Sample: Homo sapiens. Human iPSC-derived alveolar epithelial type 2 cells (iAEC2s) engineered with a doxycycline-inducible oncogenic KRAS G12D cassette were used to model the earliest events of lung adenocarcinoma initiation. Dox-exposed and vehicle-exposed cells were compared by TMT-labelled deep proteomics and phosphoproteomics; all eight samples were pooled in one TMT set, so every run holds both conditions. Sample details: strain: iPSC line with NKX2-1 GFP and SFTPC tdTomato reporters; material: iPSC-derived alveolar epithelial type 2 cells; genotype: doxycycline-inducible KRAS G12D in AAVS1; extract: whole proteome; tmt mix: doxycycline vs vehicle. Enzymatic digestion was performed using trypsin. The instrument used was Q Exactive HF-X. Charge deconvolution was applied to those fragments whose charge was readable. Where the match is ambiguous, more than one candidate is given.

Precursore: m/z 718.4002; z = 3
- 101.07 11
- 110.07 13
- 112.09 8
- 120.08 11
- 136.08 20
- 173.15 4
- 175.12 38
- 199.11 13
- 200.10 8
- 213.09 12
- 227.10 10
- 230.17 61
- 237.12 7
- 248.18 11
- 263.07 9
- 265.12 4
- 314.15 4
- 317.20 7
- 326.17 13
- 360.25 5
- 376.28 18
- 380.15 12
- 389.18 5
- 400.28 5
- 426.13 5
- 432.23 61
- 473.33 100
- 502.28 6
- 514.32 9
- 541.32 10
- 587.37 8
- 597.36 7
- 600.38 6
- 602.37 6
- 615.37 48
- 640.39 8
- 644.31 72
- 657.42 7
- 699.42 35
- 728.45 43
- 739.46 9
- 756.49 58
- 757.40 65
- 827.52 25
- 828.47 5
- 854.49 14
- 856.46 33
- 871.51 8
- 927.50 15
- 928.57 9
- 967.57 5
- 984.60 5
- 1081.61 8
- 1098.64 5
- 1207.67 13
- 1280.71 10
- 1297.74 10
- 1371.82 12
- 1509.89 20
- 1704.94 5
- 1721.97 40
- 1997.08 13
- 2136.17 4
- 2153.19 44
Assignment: [TMT6plex]-SDPDLVAQNIDVVLNRR
Estimated probability: 99%
Next best: n/a
Modifications: a TMT 6/10/11-plex tag on the N-terminus | Chemical formula: C89[13C]4H158N27[15N]O30 | Theoretical neutral mass: 2152.1803 Da | Intensity explained: 58% | Protein: Nuclear RNA export factor 1 (NXF1, Q9UBU9) | Organism: Homo sapiens | Neutral mass: 2152.179 Da
Peaks accounted for:
101.07 → Q immonium
112.09 → R-NH3 immonium
175.12 → y1
200.10 → internal AQ
213.09 → internal DP
230.17 → cleaved tag
314.15 → internal AQN
317.20 → b1
326.17 → internal PDL
432.23 → b2
541.32 → y4-NH3
640.39 → y5-NH3
644.31 → b4
657.42 → y5
739.46 → y6-NH3
756.49 → y6
757.40 → b5
828.47 → a6
854.49 → y7-NH3
856.46 → b6
871.51 → y7
927.50 → b7
967.57 → y8-NH3
984.60 → y8
1081.61 → y9-NH3
1098.64 → y9
1280.71 → y11-NH3
1297.74 → y11
1509.89 → y13
1704.94 → y15-NH3
1721.97 → y15
2153.19 → precursor